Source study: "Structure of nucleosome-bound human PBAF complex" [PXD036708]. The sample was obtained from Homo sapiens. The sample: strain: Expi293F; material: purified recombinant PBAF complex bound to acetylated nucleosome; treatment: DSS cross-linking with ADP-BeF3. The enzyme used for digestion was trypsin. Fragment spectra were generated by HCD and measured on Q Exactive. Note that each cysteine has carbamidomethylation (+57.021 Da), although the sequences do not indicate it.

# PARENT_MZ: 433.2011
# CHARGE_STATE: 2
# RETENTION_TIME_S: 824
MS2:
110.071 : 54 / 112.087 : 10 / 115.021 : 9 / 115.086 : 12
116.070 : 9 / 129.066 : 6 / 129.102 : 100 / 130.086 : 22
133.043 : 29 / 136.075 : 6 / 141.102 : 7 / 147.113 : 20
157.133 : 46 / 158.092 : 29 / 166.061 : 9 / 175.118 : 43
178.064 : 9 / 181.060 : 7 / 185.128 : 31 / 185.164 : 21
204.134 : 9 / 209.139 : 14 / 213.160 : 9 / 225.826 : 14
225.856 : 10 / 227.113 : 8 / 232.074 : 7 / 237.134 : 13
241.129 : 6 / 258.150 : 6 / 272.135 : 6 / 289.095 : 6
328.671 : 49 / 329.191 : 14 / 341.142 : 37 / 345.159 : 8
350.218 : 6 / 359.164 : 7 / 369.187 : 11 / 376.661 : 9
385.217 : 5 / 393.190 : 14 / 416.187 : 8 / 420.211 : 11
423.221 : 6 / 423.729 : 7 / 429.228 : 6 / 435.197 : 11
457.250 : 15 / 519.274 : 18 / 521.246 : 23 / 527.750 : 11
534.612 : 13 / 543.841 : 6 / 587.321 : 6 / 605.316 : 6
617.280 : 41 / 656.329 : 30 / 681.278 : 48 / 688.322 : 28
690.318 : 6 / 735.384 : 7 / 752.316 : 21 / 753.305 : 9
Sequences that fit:
- LACQAM[Oxidation]R, confident, 98%
Error: -8.0 ppm
Backbone bonds with an ion: 5 of 6
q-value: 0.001
From protein: Microspherule protein 1 (MCRS1, Q96EZ8)
Protein's organism: Homo sapiens
Precursor neutral mass: 864.388 Da
Stretches of unproven order: A5-M6
Fragment matches:
mz,ion
112.087,imm(R-NH3)
133.043,imm(C(cam))
157.133,a2
158.092,y1-NH3
175.118,y1
185.128,b2
329.191,y3-CH4SO
341.142,y5 2+
345.159,b3
376.661,y6 2+
393.190,y3
457.250,y4-CH4SO
521.246,y4
617.280,y5-CH4SO
681.278,y5
752.316,y6